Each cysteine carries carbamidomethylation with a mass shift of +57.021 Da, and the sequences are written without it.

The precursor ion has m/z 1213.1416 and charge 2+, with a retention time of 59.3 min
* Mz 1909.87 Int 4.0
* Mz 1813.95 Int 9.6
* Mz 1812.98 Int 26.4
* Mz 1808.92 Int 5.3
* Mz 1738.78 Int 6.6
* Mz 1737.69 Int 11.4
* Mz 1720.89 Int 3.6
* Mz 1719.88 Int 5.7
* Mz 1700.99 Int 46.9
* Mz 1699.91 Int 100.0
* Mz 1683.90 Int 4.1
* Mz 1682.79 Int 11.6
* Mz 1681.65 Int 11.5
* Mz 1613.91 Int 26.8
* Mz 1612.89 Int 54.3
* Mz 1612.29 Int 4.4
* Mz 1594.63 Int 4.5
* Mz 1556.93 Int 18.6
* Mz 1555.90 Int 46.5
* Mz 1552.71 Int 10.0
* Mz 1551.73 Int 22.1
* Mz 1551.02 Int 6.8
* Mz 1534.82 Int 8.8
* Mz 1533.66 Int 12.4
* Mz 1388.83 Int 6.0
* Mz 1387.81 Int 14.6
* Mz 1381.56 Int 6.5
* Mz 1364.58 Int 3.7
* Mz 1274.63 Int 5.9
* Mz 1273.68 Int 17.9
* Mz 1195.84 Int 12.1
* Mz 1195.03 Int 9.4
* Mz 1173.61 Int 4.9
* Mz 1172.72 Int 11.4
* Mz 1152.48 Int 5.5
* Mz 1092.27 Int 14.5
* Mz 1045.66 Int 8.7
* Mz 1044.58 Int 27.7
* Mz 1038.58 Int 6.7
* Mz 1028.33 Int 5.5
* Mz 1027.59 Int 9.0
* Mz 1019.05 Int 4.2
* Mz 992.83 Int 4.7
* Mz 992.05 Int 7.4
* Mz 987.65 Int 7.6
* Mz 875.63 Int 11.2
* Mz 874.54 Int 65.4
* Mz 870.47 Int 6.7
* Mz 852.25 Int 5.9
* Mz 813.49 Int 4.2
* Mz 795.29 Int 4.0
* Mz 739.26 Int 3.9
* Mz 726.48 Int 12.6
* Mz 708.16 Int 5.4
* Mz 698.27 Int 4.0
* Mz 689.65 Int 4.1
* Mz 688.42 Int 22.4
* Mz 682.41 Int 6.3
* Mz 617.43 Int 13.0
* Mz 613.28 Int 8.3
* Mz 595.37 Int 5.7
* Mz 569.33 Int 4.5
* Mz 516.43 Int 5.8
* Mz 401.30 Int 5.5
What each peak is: 401.30 -> y3; 516.43 -> y4; 595.37 -> b6-18; 613.28 -> b6; 617.43 -> y5; 688.42 -> y6; 726.48 -> b7; 813.49 -> b8; 870.47 -> b9; 874.54 -> y7; 875.63 -> y7+i; 987.65 -> y8; 992.05 -> y19^2; 1027.59 -> y9-17 or y20^2; 1038.58 -> b11; 1044.58 -> y9; 1045.66 -> y9+i; 1092.27 -> y21^2; 1152.48 -> b12; 1172.72 -> y10; 1173.61 -> y10+i; 1273.68 -> y11; 1274.63 -> y11+i; 1364.58 -> b14-17; 1387.81 -> y12; 1388.83 -> y12+i; 1551.73 -> b16; 1552.71 -> b16+i; 1555.90 -> y14; 1556.93 -> y14+i; 1612.89 -> y15; 1613.91 -> y15+i; 1699.91 -> y16; 1700.99 -> y16+i; 1719.88 -> b17-18; 1808.92 -> b18; 1812.98 -> y17; 1813.95 -> y17+i; 1909.87 -> b19
Match: IQ(deam)EAGLISGPANTQGIWATDLLR (95%)
Mods: deamidation on Q2; Monoisotopic mass: 2424.2649 Da; Error: +1.5 ppm; Intensity explained: 81%; Bonds covered: 16 of 22; Residues the ladder does not order: I1-Q2, E3-A4, G5-L6, P10-A11, L21-R23

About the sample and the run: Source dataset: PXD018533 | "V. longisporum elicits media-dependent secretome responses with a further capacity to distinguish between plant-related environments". Species of origin: Verticillium longisporum. Sample conditions: strain: Vl43; material: culture supernatant (exoproteome); medium: simulated xylem medium; time: 4 days in test medium after 4 days pre-culture. Protein cleavage by trypsin. Instrument: LTQ Orbitrap Velos (fragmentation by CID). Fragment m/z values are accurate only to about 0.5.